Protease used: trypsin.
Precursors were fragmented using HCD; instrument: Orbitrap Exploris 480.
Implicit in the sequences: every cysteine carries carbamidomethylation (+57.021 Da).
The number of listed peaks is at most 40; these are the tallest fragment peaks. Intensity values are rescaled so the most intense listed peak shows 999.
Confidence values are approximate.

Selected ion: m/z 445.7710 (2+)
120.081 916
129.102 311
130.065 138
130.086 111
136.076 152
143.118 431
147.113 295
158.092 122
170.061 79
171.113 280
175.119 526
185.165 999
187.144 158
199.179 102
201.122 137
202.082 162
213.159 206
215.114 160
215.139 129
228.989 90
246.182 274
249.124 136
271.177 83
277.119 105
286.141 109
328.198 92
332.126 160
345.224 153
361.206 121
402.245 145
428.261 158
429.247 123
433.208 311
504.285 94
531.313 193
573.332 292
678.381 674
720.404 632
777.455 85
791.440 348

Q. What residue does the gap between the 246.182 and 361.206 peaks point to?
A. The residue mass of aspartate (D) is 115.027, which matches the gap of 115.024.

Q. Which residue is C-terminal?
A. Lysine [K].

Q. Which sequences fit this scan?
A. LVFGLDVK, 0.99

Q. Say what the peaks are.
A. imm F at 120.08, y1-H2O at 129.10, y1-NH3 at 130.09, y1 at 147.11, a2 at 185.17, b2 at 213.16, y2 at 246.18, int GLD at 286.14, y3 at 361.21, int FGLD at 433.21, y5 at 531.31, y6 at 678.38, y7 at 777.46

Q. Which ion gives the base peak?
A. The peak at m/z 185.165 comes from a2, that is, the first 2 residues (LV), charge 1+, minus CO.

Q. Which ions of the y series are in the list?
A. y1, y2, y3, y5, y6 and y7.

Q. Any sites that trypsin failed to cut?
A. Count: 0.

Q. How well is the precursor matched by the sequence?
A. Calculated m/z 445.7709 implies an error of +0.2 ppm.